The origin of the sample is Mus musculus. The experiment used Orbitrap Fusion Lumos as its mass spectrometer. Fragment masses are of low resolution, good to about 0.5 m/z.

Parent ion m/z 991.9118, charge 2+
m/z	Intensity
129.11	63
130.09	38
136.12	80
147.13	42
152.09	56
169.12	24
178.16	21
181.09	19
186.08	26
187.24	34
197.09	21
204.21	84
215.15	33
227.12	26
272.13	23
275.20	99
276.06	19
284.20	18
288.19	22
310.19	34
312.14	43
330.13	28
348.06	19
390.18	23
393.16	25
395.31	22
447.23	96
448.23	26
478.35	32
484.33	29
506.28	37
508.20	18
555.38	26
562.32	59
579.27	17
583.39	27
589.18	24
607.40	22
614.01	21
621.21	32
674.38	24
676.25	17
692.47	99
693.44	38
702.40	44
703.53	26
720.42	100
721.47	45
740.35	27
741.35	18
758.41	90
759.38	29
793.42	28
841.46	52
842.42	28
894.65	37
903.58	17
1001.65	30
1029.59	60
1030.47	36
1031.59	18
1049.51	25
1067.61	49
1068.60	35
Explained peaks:
147.13: y1 +K
204.21: y2 +G
275.20: y3 +A
390.18: y4 +D
447.23: y5 +G
562.32: y6 +D
758.41: y8 +PV
215.15: b2 +LT
129.11: y1-H2O
186.08: y2-H2O
740.35: y8-H2O
1067.61: y11-H3PO4
197.09: b2-H2O
310.19: b3-H2O
583.39: b6-H3PO4
720.42: b7-H3PO4
187.24: a2
841.46: y9-H3PO4 or b16-H3PO4++
448.23: y5 isotope
721.47: b7-H3PO4 isotope
759.38: y8 isotope
First choice: LTLS[+79.9663]EGHPET[+79.9663]PVDGDAGK [70%]; LT[+79.9663]LSEGHPET[+79.9663]PVDGDAGK [30%]
The doubt is over which residue is modified.
Source protein: Protein prune homolog 2 (Prune2, Q52KR3); Species: Mus musculus